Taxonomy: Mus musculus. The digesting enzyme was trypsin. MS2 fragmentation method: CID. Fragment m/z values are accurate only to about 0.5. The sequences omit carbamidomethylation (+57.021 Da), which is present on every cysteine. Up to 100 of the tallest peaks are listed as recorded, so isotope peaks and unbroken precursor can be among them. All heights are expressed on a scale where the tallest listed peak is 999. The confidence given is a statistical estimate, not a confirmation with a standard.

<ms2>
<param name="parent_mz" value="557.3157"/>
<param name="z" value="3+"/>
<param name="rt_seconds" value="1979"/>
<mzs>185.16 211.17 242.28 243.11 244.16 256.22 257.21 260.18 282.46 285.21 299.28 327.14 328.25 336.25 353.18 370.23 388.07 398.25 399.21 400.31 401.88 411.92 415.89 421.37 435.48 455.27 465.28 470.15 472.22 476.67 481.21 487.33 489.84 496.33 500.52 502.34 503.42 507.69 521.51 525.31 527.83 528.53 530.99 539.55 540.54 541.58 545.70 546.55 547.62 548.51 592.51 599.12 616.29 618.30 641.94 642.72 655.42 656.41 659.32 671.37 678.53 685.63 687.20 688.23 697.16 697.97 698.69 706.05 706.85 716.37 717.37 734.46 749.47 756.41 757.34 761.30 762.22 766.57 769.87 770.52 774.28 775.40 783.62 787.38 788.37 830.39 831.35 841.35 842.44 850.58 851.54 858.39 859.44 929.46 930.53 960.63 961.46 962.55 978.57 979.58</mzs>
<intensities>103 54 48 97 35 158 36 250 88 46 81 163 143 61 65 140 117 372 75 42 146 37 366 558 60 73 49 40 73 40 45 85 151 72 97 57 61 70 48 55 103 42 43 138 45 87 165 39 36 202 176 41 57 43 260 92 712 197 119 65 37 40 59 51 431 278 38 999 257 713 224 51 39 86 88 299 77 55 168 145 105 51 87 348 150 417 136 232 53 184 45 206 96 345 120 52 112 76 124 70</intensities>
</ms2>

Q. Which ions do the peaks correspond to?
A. 243.11 is b2-NH3 | 260.18 is b2 | 370.23 is b3-H2O | 388.07 is b3 | 487.33 is b4 | 527.83 is y10 2+ | 592.51 is y11 2+ | 616.29 is b5 | 641.94 is y12 2+ | 655.42 is y6 | 656.41 is y6 13C | 659.32 is a6 | 687.20 is b6 | 706.05 is y13 2+ | 769.87 is y14 2+ | 774.28 is b7 | 775.40 is b7 13C | 783.62 is y7

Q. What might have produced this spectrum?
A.
- MQQVEASLQPGTLK(+6.02)K(+6.02) (99%)

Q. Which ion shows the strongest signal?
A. m/z 706.05 is y13 2+: the last 13 residues (QVEASLQPGTLKK), charge 2+.